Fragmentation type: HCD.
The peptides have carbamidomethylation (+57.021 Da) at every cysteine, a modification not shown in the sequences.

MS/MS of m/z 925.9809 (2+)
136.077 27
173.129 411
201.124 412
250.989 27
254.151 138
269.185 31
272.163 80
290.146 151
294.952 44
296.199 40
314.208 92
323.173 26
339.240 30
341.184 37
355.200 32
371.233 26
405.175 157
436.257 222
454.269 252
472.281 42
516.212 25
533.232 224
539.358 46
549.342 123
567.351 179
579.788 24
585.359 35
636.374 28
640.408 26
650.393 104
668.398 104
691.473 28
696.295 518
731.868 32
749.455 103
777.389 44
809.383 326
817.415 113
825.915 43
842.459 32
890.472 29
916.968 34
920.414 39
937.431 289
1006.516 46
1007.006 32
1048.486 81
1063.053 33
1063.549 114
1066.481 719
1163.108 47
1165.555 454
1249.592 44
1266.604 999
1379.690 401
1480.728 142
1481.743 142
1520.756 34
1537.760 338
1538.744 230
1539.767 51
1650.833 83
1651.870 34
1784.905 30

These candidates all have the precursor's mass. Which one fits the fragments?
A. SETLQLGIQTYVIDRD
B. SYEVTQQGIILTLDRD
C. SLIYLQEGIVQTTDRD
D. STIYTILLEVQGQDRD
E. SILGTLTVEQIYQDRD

Candidate E.

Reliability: confident
Matched peaks: Imm-Y = 136.077; a2 = 173.129; b2 = 201.124; int(LGT-H2O) = 254.151; int(LGT) = 272.163; y2 = 290.146; b3-H2O = 296.199; b3 = 314.208; b4 = 371.233; y3 = 405.175; b5-H2O = 454.269; b5 = 472.281; y4-NH3 = 516.212; y4 = 533.232; b6-H2O = 567.351; b6 = 585.359; b7-H2O = 668.398; y5 = 696.295; y12-H2O^2+ = 731.868; y6 = 809.383; y14-NH3^2+ = 817.415; y14^2+ = 825.915; parent-H2O^2+ = 916.968; y7-NH3 = 920.414; y7 = 937.431; y8-H2O = 1048.486; y8 = 1066.481; y9 = 1165.555; y10-NH3 = 1249.592; y10 = 1266.604; y11 = 1379.690; y12 = 1480.728; y12 iso1 = 1481.743; y13 = 1537.760; y14 = 1650.833